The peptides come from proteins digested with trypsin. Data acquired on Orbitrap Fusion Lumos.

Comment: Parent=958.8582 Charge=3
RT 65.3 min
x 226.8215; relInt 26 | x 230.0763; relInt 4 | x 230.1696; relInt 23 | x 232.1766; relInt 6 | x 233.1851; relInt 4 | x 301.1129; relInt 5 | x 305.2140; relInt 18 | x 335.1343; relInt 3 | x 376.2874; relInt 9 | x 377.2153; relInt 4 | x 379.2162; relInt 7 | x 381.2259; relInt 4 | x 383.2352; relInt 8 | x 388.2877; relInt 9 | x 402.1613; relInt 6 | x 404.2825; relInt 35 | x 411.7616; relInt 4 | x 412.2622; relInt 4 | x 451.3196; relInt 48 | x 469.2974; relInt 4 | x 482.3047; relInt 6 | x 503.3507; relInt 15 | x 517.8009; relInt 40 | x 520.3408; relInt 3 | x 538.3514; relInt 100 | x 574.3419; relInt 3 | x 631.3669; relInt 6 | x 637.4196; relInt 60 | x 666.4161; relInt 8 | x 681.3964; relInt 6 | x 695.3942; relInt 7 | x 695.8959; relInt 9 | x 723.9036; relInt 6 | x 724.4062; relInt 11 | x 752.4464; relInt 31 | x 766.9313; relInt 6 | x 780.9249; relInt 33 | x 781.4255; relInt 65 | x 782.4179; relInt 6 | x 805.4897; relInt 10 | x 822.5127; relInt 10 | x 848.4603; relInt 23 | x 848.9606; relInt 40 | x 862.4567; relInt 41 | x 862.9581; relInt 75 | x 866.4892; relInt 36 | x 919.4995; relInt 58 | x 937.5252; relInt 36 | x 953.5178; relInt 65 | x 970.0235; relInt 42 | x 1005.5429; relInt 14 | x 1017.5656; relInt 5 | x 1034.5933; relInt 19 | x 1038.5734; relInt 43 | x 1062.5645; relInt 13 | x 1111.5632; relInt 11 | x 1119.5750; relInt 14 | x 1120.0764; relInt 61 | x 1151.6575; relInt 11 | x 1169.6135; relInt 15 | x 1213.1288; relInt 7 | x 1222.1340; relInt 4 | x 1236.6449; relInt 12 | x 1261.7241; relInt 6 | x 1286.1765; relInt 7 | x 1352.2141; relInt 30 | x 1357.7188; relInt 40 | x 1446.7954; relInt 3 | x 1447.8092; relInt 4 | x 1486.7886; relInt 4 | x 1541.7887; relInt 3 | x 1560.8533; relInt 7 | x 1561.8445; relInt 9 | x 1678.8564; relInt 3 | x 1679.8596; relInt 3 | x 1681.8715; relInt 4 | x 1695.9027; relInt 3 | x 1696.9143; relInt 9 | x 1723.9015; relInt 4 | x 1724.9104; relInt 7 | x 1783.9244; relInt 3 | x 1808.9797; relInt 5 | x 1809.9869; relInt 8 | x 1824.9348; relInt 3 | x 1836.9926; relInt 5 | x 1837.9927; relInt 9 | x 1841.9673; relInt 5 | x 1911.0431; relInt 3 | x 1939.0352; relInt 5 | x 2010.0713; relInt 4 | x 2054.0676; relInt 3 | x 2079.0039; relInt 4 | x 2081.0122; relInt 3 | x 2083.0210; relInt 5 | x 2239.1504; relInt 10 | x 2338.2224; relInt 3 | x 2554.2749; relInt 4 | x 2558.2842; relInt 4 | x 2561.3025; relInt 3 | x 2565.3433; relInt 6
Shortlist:
* [TMTpro]-VVYRPDINQGNYLTANDVSK[TMTpro] (confidence 0.99)
Modified residues: a TMTpro tag on the N-terminus and a TMTpro tag on K20 | Formula: C115[13C]14H206N30[15N]4O39 | Calculated monoisotopic mass: 2873.5533 Da | Error: -0.2 ppm | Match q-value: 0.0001 | Precursor neutral mass: 2873.553 Da | Order not shown by the fragments: P5-D6
Peak annotations: ND internal (230.08), AND internal (301.11), intact tag (305.21), GNY internal (335.13), a1 (376.29), TAND internal (402.16), b1 (404.28), b4^2 (411.76), y1 (451.32), b2 (503.35), b6^2 (517.80), y2-H2O (520.34), y2 (538.35), b7^2 (574.34), b8^2 (631.37), y3 (637.42), b3 (666.42), b9^2 (695.39), b9^2+i (695.90), b10^2 (723.90), y4 (752.45), b11^2 (780.92), b4-NH3 (805.49), b4 (822.51), b12^2 (862.46), b12^2+i (862.96), y5 (866.49), y6 (937.53), b6-NH3 (1017.57), b6 (1034.59), y7 (1038.57), b17^2 (1119.58), y8 (1151.66), b8 (1261.72), b10 (1446.80), b10+i (1447.81), b11 (1560.85), b11+i (1561.84), a12 (1695.90), b12 (1723.90), b12+i (1724.91), b13 (1836.99), b13+i (1837.99)